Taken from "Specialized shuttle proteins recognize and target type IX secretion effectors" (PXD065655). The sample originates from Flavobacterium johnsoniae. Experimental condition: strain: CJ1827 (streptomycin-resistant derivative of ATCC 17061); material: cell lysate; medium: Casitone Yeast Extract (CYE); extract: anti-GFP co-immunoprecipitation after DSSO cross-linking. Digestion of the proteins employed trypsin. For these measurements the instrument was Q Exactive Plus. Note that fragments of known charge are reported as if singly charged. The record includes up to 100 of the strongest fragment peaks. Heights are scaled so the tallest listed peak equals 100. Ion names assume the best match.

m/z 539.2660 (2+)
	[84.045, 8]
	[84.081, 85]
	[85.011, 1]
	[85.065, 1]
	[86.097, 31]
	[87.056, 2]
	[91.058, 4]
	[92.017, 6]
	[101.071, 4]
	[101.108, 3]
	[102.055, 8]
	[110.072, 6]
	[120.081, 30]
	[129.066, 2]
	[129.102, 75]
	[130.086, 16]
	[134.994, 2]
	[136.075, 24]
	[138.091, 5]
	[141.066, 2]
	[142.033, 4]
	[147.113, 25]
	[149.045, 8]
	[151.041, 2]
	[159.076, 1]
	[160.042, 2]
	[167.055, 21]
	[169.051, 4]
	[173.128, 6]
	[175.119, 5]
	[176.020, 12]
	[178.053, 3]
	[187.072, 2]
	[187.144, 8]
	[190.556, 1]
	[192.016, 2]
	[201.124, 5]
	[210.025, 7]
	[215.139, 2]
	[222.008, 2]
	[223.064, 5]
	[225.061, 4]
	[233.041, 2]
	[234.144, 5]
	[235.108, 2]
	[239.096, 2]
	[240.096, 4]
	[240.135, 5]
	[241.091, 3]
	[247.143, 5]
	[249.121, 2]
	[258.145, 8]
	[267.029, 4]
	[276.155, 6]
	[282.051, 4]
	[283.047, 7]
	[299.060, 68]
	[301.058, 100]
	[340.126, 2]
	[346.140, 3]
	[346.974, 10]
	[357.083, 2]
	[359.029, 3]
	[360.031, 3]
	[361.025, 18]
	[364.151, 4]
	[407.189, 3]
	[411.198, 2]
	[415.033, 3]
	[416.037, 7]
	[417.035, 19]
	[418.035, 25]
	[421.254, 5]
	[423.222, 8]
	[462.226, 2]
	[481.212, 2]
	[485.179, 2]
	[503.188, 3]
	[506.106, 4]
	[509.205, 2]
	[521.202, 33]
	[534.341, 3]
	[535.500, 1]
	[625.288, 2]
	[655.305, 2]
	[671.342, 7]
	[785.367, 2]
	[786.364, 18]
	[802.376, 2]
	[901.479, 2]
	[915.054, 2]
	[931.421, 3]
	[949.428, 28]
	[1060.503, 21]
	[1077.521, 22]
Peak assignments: y1 (147.11), y2 (276.16), y3 (423.22), y5 (671.34), y6 (786.36), y7 (949.43), b3 (407.19), b5 (655.31), b6 (802.38), b7 (931.42), y1-H2O (129.10), y1-NH3 (130.09), y2-H2O (258.15), a1 (101.11), parent (1077.52), imm(E-H2O) (84.05), imm(K-NH3) (84.08), imm(E) (102.06), imm(F) (120.08), imm(Y) (136.08)
Suggested sequence: KYDTFFEK (near certain, 99%)
Modified residues: none | Calculated mass: 1076.5179 Da | Precursor mass error: -0.4 ppm | Explained intensity: 40% | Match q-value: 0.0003 | Order taken from the database: T4-F5